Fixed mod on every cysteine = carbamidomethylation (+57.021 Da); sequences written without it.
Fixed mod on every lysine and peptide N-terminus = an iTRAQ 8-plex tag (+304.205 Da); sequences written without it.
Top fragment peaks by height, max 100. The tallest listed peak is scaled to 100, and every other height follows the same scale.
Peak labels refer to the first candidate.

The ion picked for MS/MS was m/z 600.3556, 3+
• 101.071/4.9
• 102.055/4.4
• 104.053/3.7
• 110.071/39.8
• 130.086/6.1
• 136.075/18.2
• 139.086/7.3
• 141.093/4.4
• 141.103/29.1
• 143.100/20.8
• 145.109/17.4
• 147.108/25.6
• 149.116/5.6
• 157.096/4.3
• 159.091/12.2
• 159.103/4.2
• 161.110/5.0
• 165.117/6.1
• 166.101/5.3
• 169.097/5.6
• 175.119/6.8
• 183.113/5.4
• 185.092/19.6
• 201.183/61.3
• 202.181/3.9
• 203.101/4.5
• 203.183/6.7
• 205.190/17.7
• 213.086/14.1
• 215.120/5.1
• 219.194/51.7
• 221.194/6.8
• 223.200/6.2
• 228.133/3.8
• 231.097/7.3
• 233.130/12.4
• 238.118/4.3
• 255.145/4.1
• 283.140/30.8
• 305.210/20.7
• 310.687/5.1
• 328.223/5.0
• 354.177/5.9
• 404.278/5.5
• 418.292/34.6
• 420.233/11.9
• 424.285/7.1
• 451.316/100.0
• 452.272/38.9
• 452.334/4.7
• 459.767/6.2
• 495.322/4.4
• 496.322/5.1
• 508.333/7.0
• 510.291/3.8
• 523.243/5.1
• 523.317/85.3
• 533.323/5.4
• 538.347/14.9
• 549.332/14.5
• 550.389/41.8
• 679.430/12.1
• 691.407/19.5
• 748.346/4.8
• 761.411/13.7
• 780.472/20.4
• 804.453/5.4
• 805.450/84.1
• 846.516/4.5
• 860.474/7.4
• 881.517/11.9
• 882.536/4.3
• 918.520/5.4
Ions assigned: y1 451.316, y2 550.389, y3 679.430, y4 780.472, y5 881.517, b1 452.272, b2 523.317, b4 691.407, b5 805.450, b6 918.520, a1 424.285, a2 495.322, int PAN 283.140, int APAN 354.177, imm(E) 102.055, intact tag 305.210
Proposed sequence: FAPANITTEVK
Match confidence: secure
Other possibilities: -
Modifications: only the fixed ones; Chemical formula: C68[13C]14H135N19[15N]2O23; Monoisotopic mass: 1798.0450 Da; Mass error: -0.0 ppm; Matched intensity: 44%; Bond coverage: 9 of 10; Source protein: Elongation factor 1-alpha (EF-1a, F8QMS8); Order not shown by the fragments: P3-A4

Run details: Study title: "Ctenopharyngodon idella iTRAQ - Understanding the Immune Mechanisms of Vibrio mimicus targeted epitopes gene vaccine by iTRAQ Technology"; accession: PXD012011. Taxonomy: Ctenopharyngodon idella. Cleaved with trypsin. Note that the instrument was Q Exactive.